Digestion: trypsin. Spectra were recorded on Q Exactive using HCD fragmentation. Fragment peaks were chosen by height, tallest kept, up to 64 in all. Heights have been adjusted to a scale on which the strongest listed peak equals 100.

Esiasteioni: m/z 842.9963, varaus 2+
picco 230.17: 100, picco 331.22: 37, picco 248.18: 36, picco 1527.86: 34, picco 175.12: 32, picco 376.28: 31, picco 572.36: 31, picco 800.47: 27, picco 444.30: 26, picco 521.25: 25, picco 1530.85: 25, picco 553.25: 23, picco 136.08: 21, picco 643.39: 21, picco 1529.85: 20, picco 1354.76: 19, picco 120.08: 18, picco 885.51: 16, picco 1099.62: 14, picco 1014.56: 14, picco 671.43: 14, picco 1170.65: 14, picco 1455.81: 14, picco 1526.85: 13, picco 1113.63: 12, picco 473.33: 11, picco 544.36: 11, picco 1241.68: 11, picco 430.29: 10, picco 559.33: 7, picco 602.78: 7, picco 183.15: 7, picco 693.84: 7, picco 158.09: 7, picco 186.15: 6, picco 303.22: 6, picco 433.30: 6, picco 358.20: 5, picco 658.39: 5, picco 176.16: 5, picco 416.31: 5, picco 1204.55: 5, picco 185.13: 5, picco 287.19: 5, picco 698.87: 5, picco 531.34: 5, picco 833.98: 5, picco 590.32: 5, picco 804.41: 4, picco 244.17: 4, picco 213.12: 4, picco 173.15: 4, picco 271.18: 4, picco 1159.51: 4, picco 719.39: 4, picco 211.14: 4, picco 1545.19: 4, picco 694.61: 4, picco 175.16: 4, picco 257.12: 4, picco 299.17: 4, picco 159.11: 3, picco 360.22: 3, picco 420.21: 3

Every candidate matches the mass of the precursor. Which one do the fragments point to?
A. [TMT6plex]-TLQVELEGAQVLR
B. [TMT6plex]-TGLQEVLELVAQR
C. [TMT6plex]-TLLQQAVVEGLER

Answer: A, [TMT6plex]-TLQVELEGAQVLR. Looking at matched b and y ions, we get 14 for A, 4 for B and 5 for C.

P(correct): 0.99
Ion assignments: 158.09 [y1-NH3], 175.12 [y1], 230.17 [cleaved tag], 257.12 [internal GAQ], 271.18 [y2-NH3], 299.17 [internal AQV], 303.22 [a1], 331.22 [b1], 416.31 [a2], 444.30 [b2], 544.36 [a3], 572.36 [b3], 643.39 [y6], 671.43 [b4], 800.47 [b5], 833.98 [prec-H2O++], 885.51 [y8], 1014.56 [y9], 1099.62 [b8], 1113.63 [y10], 1170.65 [b9], 1241.68 [y11], 1354.76 [y12]